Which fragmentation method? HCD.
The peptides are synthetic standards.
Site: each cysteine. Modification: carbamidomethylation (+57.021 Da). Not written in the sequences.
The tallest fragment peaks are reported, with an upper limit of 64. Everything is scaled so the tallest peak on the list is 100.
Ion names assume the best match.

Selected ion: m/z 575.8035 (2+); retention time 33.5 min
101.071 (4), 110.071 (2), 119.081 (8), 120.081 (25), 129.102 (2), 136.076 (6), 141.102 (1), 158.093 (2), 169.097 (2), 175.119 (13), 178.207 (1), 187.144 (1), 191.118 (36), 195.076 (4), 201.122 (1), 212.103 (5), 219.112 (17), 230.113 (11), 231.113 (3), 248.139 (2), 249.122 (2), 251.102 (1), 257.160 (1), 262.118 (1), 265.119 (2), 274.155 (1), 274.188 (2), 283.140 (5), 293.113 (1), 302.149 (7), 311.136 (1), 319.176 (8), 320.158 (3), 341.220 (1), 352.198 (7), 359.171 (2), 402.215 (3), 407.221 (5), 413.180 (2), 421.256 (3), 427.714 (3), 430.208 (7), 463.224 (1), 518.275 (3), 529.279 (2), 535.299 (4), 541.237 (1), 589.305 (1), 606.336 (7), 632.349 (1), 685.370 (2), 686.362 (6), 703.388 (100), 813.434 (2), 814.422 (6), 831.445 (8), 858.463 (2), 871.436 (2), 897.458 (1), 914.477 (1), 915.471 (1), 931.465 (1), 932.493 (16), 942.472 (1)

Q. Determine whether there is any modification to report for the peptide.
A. None to report.

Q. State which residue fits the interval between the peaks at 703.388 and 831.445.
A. The step is 128.057; glutamine (Q) has residue mass 128.059 and matches it.

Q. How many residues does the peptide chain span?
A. The peptide has 10 residues.

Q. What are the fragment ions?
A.
  175.119 y1
  274.188 y2
  421.256 y3
  535.299 y4
  606.336 y5
  703.388 y6
  352.198 y6 2+
  831.445 y7
  932.493 y8
  219.112 b2
  320.158 b3
  158.093 y1-NH3
  257.160 y2-NH3
  518.275 y4-NH3
  589.305 y5-NH3
  686.362 y6-NH3
  814.422 y7-NH3
  914.477 y8-H2O
  915.471 y8-NH3
  302.149 b3-H2O
  430.208 b4-H2O
  191.118 a2
  141.102 int PA-CO
  169.097 int PA
  212.103 int TQ-H2O
  230.113 int TQ
  231.113 int FT-H2O
  249.122 int FT
  262.118 int NF
  283.140 int PAN
  529.279 int PANFV
  101.071 immonium Q
  120.081 immonium F

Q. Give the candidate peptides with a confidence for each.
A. AFTQPANFVR
Reliability: 0.99

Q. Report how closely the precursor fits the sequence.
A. With a calculated m/z of 575.8038, the error comes to -0.6 ppm.

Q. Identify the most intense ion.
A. m/z 703.388 represents y6, namely the last 6 residues (PANFVR), charge 1+.

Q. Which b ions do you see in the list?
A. b2 and b3.

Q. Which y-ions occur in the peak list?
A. y1, y2, y3, y4, y5, y6, y7 and y8.